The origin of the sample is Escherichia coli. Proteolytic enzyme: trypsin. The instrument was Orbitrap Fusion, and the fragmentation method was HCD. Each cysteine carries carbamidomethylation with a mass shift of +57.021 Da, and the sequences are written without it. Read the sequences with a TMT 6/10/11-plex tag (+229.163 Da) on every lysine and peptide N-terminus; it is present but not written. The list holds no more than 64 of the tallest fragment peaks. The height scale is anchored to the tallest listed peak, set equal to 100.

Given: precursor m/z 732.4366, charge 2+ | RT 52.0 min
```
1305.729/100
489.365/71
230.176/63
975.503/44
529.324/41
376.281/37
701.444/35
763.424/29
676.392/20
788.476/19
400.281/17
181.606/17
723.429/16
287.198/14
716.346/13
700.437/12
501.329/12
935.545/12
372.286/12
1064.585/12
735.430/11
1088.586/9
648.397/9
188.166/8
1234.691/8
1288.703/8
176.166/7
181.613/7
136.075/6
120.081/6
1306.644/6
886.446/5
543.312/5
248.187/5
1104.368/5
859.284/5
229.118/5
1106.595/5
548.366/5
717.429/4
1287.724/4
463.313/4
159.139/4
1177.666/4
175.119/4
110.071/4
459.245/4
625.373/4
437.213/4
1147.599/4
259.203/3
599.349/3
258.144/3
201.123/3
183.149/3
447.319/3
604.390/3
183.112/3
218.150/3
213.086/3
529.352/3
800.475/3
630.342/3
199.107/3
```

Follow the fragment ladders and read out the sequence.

Converting the precursor at m/z 732.4366 (2+) to neutral mass gives 1462.859 Da.

Series: y; read from: C-terminus; start: water plus a proton (19.018):
y1 376.281: +357.263 = K(+229.16)
y2 489.365: +113.084 = L/I
y3 604.390: +115.025 = D
y4 701.444: +97.054 = P
y5 788.476: +87.032 = S
y6 935.545: +147.069 = F
y7 1064.585: +129.040 = E
y8 1177.666: +113.081 = L/I
The whole peptide (MH+) lies 286.20 above the last y ion, matching G with the terminal +229.16

Stepping through the b ions from the N-terminus, beginning from a proton (1.007):
b1 287.198: +286.191 = G with the terminal +229.16
b2 400.281: +113.083 = L/I
b3 529.324: +129.043 = E
b4 676.392: +147.068 = F
b5 763.424: +87.032 = S
b7 975.503: +212.079 = a gap that may be D + P (this step gives no order)
b8 1088.586: +113.083 = L/I
MH+ - H2O - last b ion: 357.27 = K(+229.16)

GLEFSPDLK matches; calculated mass 1462.844 Da. Caveat: nothing in these steps tells L from I.

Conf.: 0.99
What each peak is:
489.365	y2
975.503	b7
529.324	b3
376.281	y1
701.444	y4
763.424	b5
676.392	b4
788.476	y5
400.281	b2
723.429	prec-H2O^2+
287.198	b1
501.329	a3
935.545	y6
372.286	a2
1064.585	y7
735.430	a5
1088.586	b8
648.397	a4
120.081	imm. F
229.118	DL internal
1177.666	y8
259.203	a1
201.123	DL-CO internal
604.390	y3
213.086	PD internal